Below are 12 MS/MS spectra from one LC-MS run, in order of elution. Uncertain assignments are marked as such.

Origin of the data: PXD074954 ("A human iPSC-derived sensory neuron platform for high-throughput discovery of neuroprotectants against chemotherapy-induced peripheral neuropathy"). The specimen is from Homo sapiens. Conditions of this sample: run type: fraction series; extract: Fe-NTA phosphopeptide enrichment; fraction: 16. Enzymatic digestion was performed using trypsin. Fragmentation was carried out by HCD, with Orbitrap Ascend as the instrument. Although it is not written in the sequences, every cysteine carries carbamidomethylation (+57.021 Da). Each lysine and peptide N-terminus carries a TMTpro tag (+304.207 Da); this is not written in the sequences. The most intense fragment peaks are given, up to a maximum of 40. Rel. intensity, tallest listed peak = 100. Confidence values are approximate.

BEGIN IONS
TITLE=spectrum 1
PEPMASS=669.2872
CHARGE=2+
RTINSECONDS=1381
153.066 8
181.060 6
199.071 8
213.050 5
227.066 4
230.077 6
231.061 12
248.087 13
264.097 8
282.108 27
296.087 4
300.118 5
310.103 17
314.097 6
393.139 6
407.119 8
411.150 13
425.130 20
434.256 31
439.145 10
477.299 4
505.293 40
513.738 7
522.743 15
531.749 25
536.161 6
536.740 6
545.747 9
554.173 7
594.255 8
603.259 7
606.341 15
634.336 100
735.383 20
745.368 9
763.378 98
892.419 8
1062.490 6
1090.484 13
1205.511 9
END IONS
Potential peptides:
  EAEEES[Dehydrated]EDN (85%)
  none of these (15%)
Peak labels:
m/z 181.060: internal-ES[Dehydrated]-H2O
m/z 199.071: internal-ES[Dehydrated]
m/z 230.077: y2-H2O
m/z 231.061: y2-NH3
m/z 248.087: y2
m/z 296.087: internal-S[Dehydrated]ED-H2O
m/z 314.097: internal-S[Dehydrated]ED
m/z 434.256: b1
m/z 477.299: a2
m/z 505.293: b2
m/z 606.341: a3
m/z 634.336: b3
m/z 735.383: a4
m/z 745.368: b4-H2O
m/z 763.378: b4
m/z 892.419: b5
m/z 1062.490: a7
m/z 1090.484: b7
m/z 1205.511: b8

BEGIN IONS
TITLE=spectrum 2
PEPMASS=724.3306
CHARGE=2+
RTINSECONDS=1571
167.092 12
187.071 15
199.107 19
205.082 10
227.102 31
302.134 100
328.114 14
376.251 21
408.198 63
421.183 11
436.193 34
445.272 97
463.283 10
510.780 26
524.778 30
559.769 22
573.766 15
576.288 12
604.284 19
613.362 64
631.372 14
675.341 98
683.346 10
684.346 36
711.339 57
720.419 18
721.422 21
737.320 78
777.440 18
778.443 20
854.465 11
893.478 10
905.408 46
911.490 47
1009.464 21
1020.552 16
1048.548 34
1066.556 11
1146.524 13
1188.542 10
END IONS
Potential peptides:
  AS[Phospho]PAPGSGHPEG (99%)
Peak labels:
m/z 187.071: y2-H2O
m/z 199.107: internal-PE-CO
m/z 205.082: y2
m/z 227.102: internal-PE
m/z 302.134: y3
m/z 376.251: b1
m/z 421.183: y4-H2O
m/z 436.193: internal-PGSGH
m/z 445.272: b2-H3PO4
m/z 524.778: b9-H3PO4^2
m/z 573.766: b9^2
m/z 613.362: b4-H3PO4
m/z 675.341: prec-H3PO4^2
m/z 683.346: a4
m/z 711.339: b4
m/z 737.320: y8
m/z 854.465: b7-H3PO4
m/z 905.408: y10
m/z 911.490: b8-H3PO4
m/z 1009.464: b8
m/z 1048.548: b9-H3PO4
m/z 1146.524: b9

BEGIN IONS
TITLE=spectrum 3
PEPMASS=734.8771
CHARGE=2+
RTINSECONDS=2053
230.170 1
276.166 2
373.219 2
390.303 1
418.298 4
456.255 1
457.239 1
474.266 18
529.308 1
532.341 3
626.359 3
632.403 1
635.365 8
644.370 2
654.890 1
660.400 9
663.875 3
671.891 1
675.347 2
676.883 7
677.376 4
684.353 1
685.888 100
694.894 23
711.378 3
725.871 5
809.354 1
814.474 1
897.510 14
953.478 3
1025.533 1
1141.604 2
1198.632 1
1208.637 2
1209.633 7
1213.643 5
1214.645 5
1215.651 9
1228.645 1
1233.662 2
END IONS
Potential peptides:
  LNQPGT[Phospho]PTRT (99%)
Peak labels:
m/z 276.166: y2
m/z 390.303: a1
m/z 418.298: b1
m/z 456.255: y4-H2O
m/z 457.239: y4-NH3
m/z 474.266: y4
m/z 532.341: b2
m/z 626.359: b9-H3PO4^2
m/z 632.403: a3
m/z 660.400: b3
m/z 675.347: b9^2
m/z 685.888: prec-H3PO4^2
m/z 711.378: y7-H3PO4
m/z 725.871: prec-H2O^2
m/z 809.354: y7
m/z 814.474: b5
m/z 897.510: b6-H3PO4
m/z 953.478: y9-H3PO4

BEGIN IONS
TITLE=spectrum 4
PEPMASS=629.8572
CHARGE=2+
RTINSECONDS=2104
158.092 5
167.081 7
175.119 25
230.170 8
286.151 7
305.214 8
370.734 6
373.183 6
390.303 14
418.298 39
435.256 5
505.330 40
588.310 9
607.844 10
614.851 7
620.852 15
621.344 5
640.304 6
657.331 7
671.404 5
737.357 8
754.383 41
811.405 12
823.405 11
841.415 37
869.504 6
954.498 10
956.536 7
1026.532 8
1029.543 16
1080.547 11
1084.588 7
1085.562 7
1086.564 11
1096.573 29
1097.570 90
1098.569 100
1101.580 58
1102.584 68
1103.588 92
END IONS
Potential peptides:
  LSPS[Dehydrated]PTSQR (90%)
Peak labels:
m/z 158.092: y1-NH3
m/z 175.119: y1
m/z 286.151: y2-NH3
m/z 305.214: intact tag
m/z 373.183: y3-NH3
m/z 390.303: a1
m/z 418.298: b1
m/z 505.330: b2
m/z 588.310: y5
m/z 620.852: prec-H2O^2
m/z 621.344: prec-NH3^2
m/z 640.304: y6-NH3
m/z 657.331: y6
m/z 671.404: b4
m/z 737.357: y7-NH3
m/z 754.383: y7
m/z 823.405: y8-H2O
m/z 841.415: y8
m/z 869.504: b6
m/z 956.536: b7
m/z 1084.588: b8

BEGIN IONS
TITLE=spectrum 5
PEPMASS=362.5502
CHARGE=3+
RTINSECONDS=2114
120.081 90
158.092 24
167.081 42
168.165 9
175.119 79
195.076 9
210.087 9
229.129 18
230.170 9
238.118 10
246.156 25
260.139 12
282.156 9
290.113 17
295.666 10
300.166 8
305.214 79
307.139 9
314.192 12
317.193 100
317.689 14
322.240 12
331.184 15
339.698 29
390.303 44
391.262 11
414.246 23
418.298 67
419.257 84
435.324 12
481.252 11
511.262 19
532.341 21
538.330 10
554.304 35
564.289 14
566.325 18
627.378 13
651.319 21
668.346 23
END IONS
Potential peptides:
  LNAS[Dehydrated]PAAR (85%)
  none of these (15%)
Peak labels:
m/z 158.092: y1-NH3
m/z 167.081: internal-S[Dehydrated]P
m/z 175.119: y1
m/z 229.129: y2-NH3
m/z 238.118: internal-AS[Dehydrated]P
m/z 246.156: y2
m/z 300.166: y3-NH3
m/z 305.214: intact tag
m/z 317.193: y3
m/z 390.303: a1
m/z 414.246: y4
m/z 418.298: b1
m/z 532.341: b2
m/z 554.304: y6
m/z 651.319: y7-NH3
m/z 668.346: y7

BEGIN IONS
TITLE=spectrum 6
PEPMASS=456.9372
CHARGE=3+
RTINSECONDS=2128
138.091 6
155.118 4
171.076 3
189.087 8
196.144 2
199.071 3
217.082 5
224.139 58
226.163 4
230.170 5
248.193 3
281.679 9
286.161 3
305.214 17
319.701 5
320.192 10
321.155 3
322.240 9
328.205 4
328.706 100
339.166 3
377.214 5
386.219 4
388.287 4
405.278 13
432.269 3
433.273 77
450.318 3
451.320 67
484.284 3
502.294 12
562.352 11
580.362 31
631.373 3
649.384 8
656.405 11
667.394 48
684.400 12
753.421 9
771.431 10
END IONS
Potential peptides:
  QS[Dehydrated]SLSEK (85%)
  none of these (15%)
Peak labels:
m/z 189.087: internal-SE-CO
m/z 199.071: internal-SE-H2O
m/z 217.082: internal-SE
m/z 226.163: y1^2
m/z 281.679: y2-H2O^2
m/z 305.214: intact tag
m/z 405.278: a1
m/z 433.273: b1
m/z 451.320: y1
m/z 484.284: b2-H2O
m/z 502.294: b2
m/z 562.352: y2-H2O
m/z 580.362: y2
m/z 649.384: y3-H2O
m/z 667.394: y3
m/z 684.400: b4-H2O
m/z 771.431: b5-H2O

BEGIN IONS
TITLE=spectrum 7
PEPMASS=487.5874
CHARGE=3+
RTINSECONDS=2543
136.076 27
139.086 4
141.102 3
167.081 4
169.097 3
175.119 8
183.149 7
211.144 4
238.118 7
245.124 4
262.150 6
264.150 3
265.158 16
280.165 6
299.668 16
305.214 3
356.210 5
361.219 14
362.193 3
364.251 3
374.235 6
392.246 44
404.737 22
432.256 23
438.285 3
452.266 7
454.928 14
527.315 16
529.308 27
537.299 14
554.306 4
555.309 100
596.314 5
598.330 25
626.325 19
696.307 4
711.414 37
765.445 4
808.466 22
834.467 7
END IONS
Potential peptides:
  SYPIS[Phospho]PAVSR (99%)
Peak labels:
m/z 136.076: imm Y
m/z 141.102: internal-PA-CO
m/z 169.097: internal-PA
m/z 175.119: y1
m/z 183.149: internal-PI-CO
m/z 211.144: internal-PI
m/z 245.124: y2-NH3
m/z 262.150: y2
m/z 265.158: y5^2
m/z 299.668: y6-H3PO4^2
m/z 305.214: intact tag
m/z 356.210: y7-H3PO4^2
m/z 361.219: y3
m/z 364.251: a1
m/z 392.246: b1
m/z 404.737: y8-H3PO4^2
m/z 432.256: y4
m/z 454.928: prec-H3PO4^3
m/z 527.315: a2
m/z 529.308: y5
m/z 537.299: b2-H2O
m/z 555.309: b2
m/z 598.330: y6-H3PO4
m/z 696.307: y6
m/z 711.414: y7-H3PO4
m/z 765.445: b4
m/z 808.466: y8-H3PO4
m/z 834.467: b5-H3PO4

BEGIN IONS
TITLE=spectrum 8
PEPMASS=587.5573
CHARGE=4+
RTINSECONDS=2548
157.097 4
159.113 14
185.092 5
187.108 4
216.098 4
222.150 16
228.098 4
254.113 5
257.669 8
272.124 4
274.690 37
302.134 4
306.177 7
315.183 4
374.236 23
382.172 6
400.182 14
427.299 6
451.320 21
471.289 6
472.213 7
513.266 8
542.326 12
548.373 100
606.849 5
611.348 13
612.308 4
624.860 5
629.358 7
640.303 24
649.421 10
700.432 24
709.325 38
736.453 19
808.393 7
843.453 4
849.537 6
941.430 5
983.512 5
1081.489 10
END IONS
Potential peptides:
  S[Phospho]PASVN[Deamidated]GTPSSQLSTPK (90%)
Peak labels:
m/z 157.097: internal-PS-CO
m/z 159.113: internal-SV-CO
m/z 185.092: internal-PS
m/z 187.108: internal-SV
m/z 216.098: internal-SQ
m/z 272.124: internal-VN[Deamidated]G
m/z 274.690: y2^2
m/z 302.134: internal-SVN[Deamidated]
m/z 400.182: internal-PSSQ
m/z 451.320: y1
m/z 471.289: b2-H3PO4
m/z 472.213: b1
m/z 513.266: internal-PSSQL
m/z 542.326: b3-H3PO4
m/z 548.373: y2
m/z 612.308: a3
m/z 624.860: y9^2
m/z 629.358: b4-H3PO4
m/z 640.303: b3
m/z 649.421: y3
m/z 709.325: b4-H2O
m/z 736.453: y4
m/z 808.393: b5-H2O
m/z 843.453: b6-H3PO4
m/z 849.537: y5
m/z 941.430: b6
m/z 1081.489: b8-H2O

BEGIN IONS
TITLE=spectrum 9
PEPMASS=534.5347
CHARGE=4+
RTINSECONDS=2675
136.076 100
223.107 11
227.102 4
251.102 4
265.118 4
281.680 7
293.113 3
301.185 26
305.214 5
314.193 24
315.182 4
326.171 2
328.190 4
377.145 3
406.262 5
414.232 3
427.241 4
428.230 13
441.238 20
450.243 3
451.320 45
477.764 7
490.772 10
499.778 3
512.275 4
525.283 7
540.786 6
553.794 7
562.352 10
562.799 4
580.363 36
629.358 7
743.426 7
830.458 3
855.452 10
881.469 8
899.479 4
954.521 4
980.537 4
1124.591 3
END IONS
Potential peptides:
  TTS[Dehydrated]PPEVSGYSYEK (25%)
  TT[Dehydrated]SPPEVSGYSYEK (10%)
  none of these (65%)
Peak labels for the first candidate:
m/z 136.076: imm Y
m/z 223.107: internal-YS-CO
m/z 227.102: internal-PE
m/z 251.102: internal-YS
m/z 265.118: internal-YE-CO
m/z 281.680: y2-H2O^2
m/z 293.113: internal-YE
m/z 305.214: intact tag
m/z 326.171: internal-PEV
m/z 406.262: b1
m/z 451.320: y1
m/z 562.352: y2-H2O
m/z 580.363: y2
m/z 743.426: y3
m/z 830.458: y4
m/z 881.469: b6-H2O
m/z 899.479: b6
m/z 980.537: b7-H2O
m/z 1124.591: b9-H2O

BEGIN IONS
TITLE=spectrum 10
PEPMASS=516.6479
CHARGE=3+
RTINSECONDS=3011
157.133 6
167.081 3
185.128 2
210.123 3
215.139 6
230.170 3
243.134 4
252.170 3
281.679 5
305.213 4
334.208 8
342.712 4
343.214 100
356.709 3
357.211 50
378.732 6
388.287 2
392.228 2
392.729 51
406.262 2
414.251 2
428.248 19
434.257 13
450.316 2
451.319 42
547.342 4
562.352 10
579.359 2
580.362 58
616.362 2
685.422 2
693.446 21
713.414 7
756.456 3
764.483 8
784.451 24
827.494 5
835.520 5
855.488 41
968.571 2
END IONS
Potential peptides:
  ELS[Dehydrated]PAALEK (85%)
  none of these (15%)
Peak labels:
m/z 157.133: internal-AL-CO
m/z 167.081: internal-S[Dehydrated]P
m/z 185.128: internal-AL
m/z 215.139: internal-LE-CO
m/z 243.134: internal-LE
m/z 281.679: y2-H2O^2
m/z 305.213: intact tag
m/z 406.262: a1
m/z 434.257: b1
m/z 451.319: y1
m/z 547.342: b2
m/z 562.352: y2-H2O
m/z 580.362: y2
m/z 616.362: b3
m/z 685.422: a4
m/z 693.446: y3
m/z 713.414: b4
m/z 756.456: a5
m/z 764.483: y4
m/z 784.451: b5
m/z 827.494: a6
m/z 835.520: y5
m/z 855.488: b6
m/z 968.571: b7

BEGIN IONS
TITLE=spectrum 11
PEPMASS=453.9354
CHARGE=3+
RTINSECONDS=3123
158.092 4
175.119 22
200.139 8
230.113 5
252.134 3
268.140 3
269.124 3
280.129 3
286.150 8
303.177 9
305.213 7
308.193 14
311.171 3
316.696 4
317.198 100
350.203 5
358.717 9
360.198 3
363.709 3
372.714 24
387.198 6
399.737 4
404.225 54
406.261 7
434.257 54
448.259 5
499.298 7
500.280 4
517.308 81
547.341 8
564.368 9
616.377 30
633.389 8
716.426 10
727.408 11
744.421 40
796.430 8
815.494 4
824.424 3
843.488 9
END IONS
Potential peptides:
  ELS[Dehydrated]QVLTQR (85%)
  none of these (15%)
Peak labels:
m/z 158.092: y1-NH3
m/z 175.119: y1
m/z 230.113: internal-TQ
m/z 286.150: y2-NH3
m/z 303.177: y2
m/z 305.213: intact tag
m/z 311.171: internal-LS[Dehydrated]Q
m/z 387.198: y3-NH3
m/z 404.225: y3
m/z 406.261: a1
m/z 434.257: b1
m/z 448.259: prec-NH3^3
m/z 499.298: y4-H2O
m/z 500.280: y4-NH3
m/z 517.308: y4
m/z 547.341: b2
m/z 616.377: y5
m/z 716.426: a4
m/z 744.421: b4
m/z 796.430: y7-NH3
m/z 815.494: a5
m/z 843.488: b5

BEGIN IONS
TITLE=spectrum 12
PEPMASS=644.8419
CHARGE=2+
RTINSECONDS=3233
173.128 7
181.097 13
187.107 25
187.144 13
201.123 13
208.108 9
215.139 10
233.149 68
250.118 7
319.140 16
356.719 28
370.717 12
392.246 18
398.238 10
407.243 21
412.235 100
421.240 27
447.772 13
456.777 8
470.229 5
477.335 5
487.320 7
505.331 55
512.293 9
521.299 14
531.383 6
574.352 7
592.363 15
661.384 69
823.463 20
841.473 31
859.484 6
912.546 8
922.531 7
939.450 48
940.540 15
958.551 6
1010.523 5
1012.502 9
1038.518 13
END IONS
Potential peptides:
  SLSS[Phospho]PTVTL (99%)
Peak labels:
m/z 173.128: internal-LS-CO
m/z 201.123: internal-LS
m/z 215.139: y2-H2O
m/z 233.149: y2
m/z 392.246: b1
m/z 477.335: a2
m/z 487.320: b2-H2O
m/z 505.331: b2
m/z 574.352: b3-H2O
m/z 592.363: b3
m/z 661.384: b4-H3PO4
m/z 859.484: b6-H3PO4
m/z 939.450: b6-H2O
m/z 958.551: b7-H3PO4
m/z 1038.518: b7-H2O